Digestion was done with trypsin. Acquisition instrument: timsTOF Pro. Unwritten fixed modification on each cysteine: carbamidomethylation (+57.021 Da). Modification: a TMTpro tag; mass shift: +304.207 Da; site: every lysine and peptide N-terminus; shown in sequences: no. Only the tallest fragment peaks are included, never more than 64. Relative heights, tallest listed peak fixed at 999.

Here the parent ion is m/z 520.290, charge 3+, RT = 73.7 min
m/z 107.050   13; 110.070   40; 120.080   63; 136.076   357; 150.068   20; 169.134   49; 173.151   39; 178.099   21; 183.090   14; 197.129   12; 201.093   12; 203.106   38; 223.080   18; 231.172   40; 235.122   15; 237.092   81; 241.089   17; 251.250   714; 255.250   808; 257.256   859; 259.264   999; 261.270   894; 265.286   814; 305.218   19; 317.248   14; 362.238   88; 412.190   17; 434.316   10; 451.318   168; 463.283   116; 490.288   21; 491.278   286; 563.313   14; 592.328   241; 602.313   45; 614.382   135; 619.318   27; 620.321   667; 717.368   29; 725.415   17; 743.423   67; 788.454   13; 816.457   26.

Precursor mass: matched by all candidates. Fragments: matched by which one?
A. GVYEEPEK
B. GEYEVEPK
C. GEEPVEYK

Answer: C
b and y ions matched: 2 for A, 3 for B and 7 for C.

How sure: 0.99
What each peak is:
620.321	b_3
136.076	imm(Y)
491.278	b_2
592.328	a_3
451.318	y_1
614.382	y_2
463.283	a_2
362.238	b_1
743.423	y_3
602.313	b_3-H2O
717.368	b_4
725.415	y_3-H2O